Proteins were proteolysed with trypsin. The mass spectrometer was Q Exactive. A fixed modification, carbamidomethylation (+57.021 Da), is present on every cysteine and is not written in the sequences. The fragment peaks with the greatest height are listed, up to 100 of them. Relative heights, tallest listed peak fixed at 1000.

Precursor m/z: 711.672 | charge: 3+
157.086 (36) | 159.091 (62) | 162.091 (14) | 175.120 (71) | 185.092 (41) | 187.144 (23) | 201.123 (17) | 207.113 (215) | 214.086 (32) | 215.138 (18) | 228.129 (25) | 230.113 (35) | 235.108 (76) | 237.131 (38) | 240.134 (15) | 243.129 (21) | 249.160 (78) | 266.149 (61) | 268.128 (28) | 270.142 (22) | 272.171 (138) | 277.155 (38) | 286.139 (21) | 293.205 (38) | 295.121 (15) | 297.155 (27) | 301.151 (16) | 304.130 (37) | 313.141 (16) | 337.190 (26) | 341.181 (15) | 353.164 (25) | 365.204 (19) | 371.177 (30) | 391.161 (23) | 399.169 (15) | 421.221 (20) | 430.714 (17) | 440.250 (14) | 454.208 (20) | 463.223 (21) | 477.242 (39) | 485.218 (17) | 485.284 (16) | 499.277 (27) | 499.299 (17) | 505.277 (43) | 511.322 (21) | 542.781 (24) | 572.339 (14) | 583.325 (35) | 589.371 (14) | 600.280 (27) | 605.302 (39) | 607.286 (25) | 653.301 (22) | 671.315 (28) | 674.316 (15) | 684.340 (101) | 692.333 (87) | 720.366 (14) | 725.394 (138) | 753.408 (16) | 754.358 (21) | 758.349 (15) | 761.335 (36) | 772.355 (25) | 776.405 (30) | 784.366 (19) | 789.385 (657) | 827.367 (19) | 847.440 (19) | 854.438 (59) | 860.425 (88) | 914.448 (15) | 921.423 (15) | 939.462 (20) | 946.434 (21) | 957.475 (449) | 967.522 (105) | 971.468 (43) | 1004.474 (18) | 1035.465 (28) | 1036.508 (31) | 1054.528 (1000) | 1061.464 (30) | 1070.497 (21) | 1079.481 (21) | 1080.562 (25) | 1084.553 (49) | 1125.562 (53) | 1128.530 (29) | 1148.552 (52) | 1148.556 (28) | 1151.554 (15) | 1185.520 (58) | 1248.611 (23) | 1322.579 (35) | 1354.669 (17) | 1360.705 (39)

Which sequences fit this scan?
SFSSPSWTQAPPAPSQSQSR (99%)

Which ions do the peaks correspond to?
159.091 imm(W), 175.120 y1, 185.092 int(SP), 207.113 a2, 230.113 int(TQ), 235.108 b2, 266.149 int(APP), 297.155 int(QAP), 301.151 int(TQA), 304.130 b3-H2O, 337.190 int(APPA), 391.161 b4-H2O, 430.714 y8²⁺, 477.242 y4, 600.280 int(PSWTQ), 605.302 y5, 671.315 int(PSWTQA), 674.316 y6-H2O, 692.333 y6, 761.335 b7-H2O, 772.355 y7-NH3, 789.385 y7, 860.425 y8, 939.462 y9-H2O, 957.475 y9, 1036.508 y10-H2O, 1054.528 y10, 1061.464 b10-H2O, 1079.481 b10, 1125.562 y11, 1354.669 y13

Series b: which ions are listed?
b2 and b10.

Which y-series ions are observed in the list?
y1, y4, y5, y6, y7, y8, y9, y10, y11 and y13.

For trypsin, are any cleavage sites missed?
Zero.